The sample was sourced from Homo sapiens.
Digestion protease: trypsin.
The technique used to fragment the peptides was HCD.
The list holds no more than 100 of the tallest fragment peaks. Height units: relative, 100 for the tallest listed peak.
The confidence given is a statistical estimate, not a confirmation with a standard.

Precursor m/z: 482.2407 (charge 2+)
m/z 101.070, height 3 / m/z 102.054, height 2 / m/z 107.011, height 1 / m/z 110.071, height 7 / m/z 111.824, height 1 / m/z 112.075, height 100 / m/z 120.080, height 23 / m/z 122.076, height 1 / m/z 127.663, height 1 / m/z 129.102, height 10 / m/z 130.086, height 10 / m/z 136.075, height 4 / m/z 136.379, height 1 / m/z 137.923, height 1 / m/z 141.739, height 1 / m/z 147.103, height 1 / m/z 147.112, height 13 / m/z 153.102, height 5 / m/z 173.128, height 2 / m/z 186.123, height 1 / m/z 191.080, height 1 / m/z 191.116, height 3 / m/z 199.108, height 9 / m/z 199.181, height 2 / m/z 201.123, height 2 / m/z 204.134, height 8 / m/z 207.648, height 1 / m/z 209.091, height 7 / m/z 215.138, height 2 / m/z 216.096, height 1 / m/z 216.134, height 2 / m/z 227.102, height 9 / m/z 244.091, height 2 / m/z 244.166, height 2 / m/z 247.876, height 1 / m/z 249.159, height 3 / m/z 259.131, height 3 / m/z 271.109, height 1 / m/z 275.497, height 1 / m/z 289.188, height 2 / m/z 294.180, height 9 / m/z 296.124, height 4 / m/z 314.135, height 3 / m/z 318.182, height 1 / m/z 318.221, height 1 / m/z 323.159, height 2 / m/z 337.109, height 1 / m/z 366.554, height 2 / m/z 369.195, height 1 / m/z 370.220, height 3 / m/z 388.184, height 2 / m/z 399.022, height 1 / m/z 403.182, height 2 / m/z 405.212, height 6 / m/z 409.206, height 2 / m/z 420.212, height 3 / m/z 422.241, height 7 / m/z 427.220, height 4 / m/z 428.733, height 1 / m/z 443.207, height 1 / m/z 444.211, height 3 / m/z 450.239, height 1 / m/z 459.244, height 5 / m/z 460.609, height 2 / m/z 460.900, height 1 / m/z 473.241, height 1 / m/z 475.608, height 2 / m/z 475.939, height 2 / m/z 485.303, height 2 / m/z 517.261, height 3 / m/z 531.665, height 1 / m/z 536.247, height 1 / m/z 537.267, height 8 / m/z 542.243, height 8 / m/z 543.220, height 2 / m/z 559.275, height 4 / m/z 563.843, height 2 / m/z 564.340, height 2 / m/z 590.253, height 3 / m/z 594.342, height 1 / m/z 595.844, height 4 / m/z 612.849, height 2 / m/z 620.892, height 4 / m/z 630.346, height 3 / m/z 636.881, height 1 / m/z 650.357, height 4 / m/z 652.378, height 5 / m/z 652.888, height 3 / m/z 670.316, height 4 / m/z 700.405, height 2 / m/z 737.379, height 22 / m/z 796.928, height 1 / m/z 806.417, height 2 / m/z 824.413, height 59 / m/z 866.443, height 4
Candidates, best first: {"(ac)-PSSLDQFK": "very high, 99%"}
Error: -4.2 ppm
Bond coverage: 7 of 7
From protein: Engulfment and cell motility protein 1 (ELMO1, Q92556)
Peak assignments: y1 147.11, y2 294.18, y3 422.24, y4 537.27, y5 650.36, y6 737.38, y6 2+ 369.20, y7 824.41, b2 227.10, b3 314.14, b4 427.22, b5 542.24, b6 670.32, y1-H2O 129.10, y1-NH3 130.09, y3-NH3 405.21, y7-H2O 806.42, b2-H2O 209.09, b3-H2O 296.12, b4-H2O 409.21, a1 112.08, a2 199.11, precursor-H2O 2+ 473.24, internal SL-CO 173.13, internal SL 201.12, internal DQ-CO 216.10, internal DQ 244.09, internal SSLD 403.18, internal SLDQ 444.21, imm(Q) 101.07, imm(F) 120.08